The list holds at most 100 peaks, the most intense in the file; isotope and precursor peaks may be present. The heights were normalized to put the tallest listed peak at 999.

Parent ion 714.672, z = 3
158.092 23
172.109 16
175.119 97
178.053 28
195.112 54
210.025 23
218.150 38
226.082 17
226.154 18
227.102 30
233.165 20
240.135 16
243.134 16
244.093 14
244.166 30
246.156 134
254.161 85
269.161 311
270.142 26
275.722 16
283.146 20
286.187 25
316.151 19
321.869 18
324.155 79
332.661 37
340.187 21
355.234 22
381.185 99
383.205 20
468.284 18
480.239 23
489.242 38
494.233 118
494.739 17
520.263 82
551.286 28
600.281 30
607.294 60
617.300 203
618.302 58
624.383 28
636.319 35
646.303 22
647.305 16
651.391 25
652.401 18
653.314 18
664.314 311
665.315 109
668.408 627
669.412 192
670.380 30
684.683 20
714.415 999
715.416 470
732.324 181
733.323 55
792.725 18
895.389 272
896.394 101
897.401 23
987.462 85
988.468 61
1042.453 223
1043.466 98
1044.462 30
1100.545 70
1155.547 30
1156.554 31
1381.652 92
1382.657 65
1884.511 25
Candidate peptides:
* RPEHSGPPELFYDQNEAR (very high, 99%)
Mods: none | Theoretical neutral mass: 2140.9926 Da | Intensity explained: 50% | Bonds covered: 14 of 17 | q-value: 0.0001 | From protein: 18S rRNA (guanine-N(7))-methyltransferase (Bud23, Q9CY21) | Position in protein: 7-24 | Species: Mus musculus | Observed mass: 2140.994 Da | Order not shown by the fragments: R1-P2, P8-E9, N15-E16
Annotation:
  175.12 y1
  246.16 y2
  489.24 y4
  617.30 y5
  732.32 y6
  895.39 y7
  1042.45 y8
  1155.55 y9
  1381.65 y11
  254.16 b2
  383.21 b3
  520.26 b4
  607.29 b5
  664.31 b6
  332.66 b6++
  381.19 b7++
  987.46 b9
  494.23 b9++
  1100.55 b10
  158.09 y1-NH3
  646.30 b6-H2O
  636.32 a6
  195.11 internal-PP
  227.10 internal-PE
  243.13 internal-EL
  244.09 internal-DQ
  324.16 internal-PPE
  340.19 internal-PEL
  494.74 b9++ isotope
  618.30 y5 isotope
  647.31 b6-H2O isotope
  665.32 b6 isotope
  733.32 y6 isotope
  896.39 y7 isotope
  897.40 y7 2nd isotope
  988.47 b9 isotope
  1043.47 y8 isotope
  1044.46 y8 2nd isotope
  1156.55 y9 isotope
  1382.66 y11 isotope

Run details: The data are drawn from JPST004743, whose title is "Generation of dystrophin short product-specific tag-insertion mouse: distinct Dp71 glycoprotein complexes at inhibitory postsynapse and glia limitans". The sample derives from Mus musculus. The study built a mouse with a hemagglutinin (HA) tag inserted specifically into the short dystrophin product Dp71, to follow native Dp71 expression in the brain. Anti-HA pull-downs were used to find Dp71 binding partners in synaptic and glial complexes. The one run deposited comes from the tag-insertion (transgenic) mouse. Cleaved with trypsin. Spectra were recorded on Q Exactive using HCD fragmentation.